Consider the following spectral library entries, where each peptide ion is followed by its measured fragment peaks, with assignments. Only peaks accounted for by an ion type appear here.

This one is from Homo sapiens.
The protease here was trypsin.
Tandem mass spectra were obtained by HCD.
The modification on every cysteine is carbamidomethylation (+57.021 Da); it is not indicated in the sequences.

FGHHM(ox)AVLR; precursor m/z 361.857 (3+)
{110.072, 31} <immonium H>
{120.081, 100} <immonium F>
{158.093, 5} <y_1-NH3>
{167.093, 8} <int GH-CO>
{175.120, 26} <y_1>
{177.103, 4} <a_2>
{195.088, 29} <int GH>
{205.098, 3} <b_2>
{247.131, 3} <int HH-CO>
{271.177, 9} <y_2-NH3>
{275.124, 5} <int HH>
{288.204, 17} <y_2>
{324.145, 3} <b_3-H2O>
{332.148, 3} <int GHH>
{339.707, 19} <y_6-CH4SO++>
{340.523, 5} <precursor-CH4SO+++>
{342.157, 5} <b_3>
{349.151, 3} <b_6++>
{371.706, 11} <y_6++>
{387.273, 14} <y_3>
{408.237, 6} <y_7-CH4SO++>
{436.748, 14} <y_8-CH4SO++>
{440.232, 5} <y_7++>
{458.311, 29} <y_4>
{468.746, 7} <y_8++>
{541.347, 24} <y_5-CH4SO>
{605.347, 7} <y_5>
{678.406, 28} <y_6-CH4SO>
{742.405, 9} <y_6>
Confidence: near certain, 99%